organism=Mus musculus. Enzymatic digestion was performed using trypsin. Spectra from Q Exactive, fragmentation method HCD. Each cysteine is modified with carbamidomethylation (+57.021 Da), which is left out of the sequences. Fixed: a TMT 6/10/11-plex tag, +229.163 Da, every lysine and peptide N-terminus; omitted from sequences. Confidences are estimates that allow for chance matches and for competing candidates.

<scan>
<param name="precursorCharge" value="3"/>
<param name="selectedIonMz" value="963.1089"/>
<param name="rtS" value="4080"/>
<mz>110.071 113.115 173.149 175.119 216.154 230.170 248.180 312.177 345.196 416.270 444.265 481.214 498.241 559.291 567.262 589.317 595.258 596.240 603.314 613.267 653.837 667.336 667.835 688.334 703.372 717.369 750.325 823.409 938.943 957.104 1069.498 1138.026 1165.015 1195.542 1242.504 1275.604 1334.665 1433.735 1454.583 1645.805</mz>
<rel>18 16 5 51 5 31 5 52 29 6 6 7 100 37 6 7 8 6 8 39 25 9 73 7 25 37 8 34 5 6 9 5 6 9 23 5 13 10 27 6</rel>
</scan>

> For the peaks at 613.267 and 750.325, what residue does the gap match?
The gap amounts to 137.058; the matching residue is histidine (H) at residue mass 137.059.

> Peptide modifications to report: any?
Yes, the peptide carries deamidation on N16.

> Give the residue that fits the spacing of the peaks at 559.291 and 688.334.
With a residue mass of 129.043, glutamate (E) matches the gap of 129.043.

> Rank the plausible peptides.
DVDECKEVPDACFNHN[Deamidated]GEHR [99%]

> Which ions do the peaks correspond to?
498.24 (y4) | 667.84 (b7^2) | 312.18 (y2) | 175.12 (y1) | 613.27 (y5) | 717.37 (b8^2) | 559.29 (b3) | 823.41 (b10^2) | 230.17 (cleaved tag) | 345.20 (b1) | 1454.58 (y12) | 1242.50 (y10) | 110.07 (imm. H) | 1334.67 (b7) | 1433.74 (b8) | 1195.54 (b16^2) | 1069.50 (b14^2) | 595.26 (y5-H2O) | 603.31 (b6^2) | 750.33 (y6) | 688.33 (b4) | 481.21 (y4-NH3) | 596.24 (y5-NH3) | 444.27 (b2) | 416.27 (a2) | 957.10 (precursor-H2O^3) | 1645.81 (b10) | 1165.02 (y17^2) | 1138.03 (b15^2) | 938.94 (b12^2)